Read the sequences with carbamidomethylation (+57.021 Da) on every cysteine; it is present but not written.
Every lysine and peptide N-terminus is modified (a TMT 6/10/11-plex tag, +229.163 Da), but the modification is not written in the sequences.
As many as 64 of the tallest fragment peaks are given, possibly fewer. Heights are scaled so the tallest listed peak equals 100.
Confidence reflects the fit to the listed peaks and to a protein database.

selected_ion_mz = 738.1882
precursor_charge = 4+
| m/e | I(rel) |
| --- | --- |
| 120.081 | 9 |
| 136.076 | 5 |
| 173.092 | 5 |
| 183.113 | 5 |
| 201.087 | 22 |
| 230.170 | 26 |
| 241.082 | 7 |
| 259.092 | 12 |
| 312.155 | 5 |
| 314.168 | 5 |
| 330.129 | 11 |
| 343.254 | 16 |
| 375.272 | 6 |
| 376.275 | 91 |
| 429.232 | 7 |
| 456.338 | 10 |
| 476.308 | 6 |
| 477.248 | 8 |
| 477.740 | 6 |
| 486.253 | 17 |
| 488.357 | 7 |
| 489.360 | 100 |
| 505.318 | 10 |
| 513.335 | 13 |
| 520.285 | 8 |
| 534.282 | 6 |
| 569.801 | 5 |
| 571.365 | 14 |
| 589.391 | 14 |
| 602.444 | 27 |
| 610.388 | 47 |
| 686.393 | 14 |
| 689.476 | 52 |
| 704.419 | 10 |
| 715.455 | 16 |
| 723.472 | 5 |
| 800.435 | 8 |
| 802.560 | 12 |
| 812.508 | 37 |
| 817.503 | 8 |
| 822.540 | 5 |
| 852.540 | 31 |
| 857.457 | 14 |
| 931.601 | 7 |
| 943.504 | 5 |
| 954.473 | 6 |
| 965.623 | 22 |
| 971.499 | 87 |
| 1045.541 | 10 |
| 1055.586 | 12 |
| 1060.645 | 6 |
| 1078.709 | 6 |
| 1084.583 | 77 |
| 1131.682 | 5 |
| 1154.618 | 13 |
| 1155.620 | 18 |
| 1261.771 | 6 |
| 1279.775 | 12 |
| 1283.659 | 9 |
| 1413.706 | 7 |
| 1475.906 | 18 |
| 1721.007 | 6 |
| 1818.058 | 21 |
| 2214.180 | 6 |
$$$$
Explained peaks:
* 376.275 = y1 +K
* 505.318 = y2 +E
* 1721.007 = y10
* 1818.058 = y11 +P
* 343.254 = b1 +L
* 704.419 = b4 +PYT
* 817.503 = b5 +I
* 120.081 = immonium F
* 136.076 = immonium Y
* 230.170 = intact tag
Sequence: LPYTIITTPPLKDFSLWEK
Confidence: fairly confident, 90%
Other contenders: none
PTMs: only the fixed ones
Formula: C134[13C]12H228N25[15N]3O35
Calculated mass: 2948.7236 Da
From protein: Apolipoprotein B-100 (APOB, P04114)
Species: Homo sapiens

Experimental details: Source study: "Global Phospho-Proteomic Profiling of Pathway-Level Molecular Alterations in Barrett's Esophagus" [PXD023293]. Sample species: Homo sapiens. Protein digestion was performed with trypsin. Acquisition was done on Q Exactive HF-X. These are deconvoluted peaks, so an ion of higher charge, the precursor included, can appear at its 1+ m/z.